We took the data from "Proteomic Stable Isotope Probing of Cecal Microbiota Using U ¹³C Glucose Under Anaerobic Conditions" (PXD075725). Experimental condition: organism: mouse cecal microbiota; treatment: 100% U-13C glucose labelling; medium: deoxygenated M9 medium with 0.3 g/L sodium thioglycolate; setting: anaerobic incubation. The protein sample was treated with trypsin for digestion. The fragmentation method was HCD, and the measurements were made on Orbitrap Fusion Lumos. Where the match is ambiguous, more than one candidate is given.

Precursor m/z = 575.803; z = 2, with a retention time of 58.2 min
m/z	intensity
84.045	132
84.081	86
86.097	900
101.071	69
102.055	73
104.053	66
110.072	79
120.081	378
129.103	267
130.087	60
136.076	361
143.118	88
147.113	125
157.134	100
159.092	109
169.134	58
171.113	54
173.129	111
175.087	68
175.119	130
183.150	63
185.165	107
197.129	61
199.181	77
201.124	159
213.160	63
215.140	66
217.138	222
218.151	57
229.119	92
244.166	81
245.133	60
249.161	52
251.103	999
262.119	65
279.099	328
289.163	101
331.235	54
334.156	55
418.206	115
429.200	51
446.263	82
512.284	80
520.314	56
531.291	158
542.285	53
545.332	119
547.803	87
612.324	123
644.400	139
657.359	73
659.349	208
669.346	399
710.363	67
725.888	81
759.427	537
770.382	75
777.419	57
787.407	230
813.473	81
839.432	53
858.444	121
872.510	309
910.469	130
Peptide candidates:
#1 DYIDVVDLAK (0.99)
Modified residues: none
Elemental formula: C52H83N11O18
Monoisotopic mass: 1149.5918 Da
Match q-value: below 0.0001
Residues whose order the peaks leave open: D1-Y2
Assigned peaks: 147.11 y1+, 218.15 y2+, 331.24 y3+, 446.26 y4+, 545.33 y5+, 644.40 y6+, 759.43 y7+, 872.51 y8+, 279.10 b2+, 129.10 y1-H2O+, 130.09 y1-NH3+, 201.12 y2-NH3+, 251.10 a2+, 229.12 int. ID, 429.20 int. DVVD, 84.08 imm(K-NH3), 86.10 imm(L/I), 136.08 imm(Y)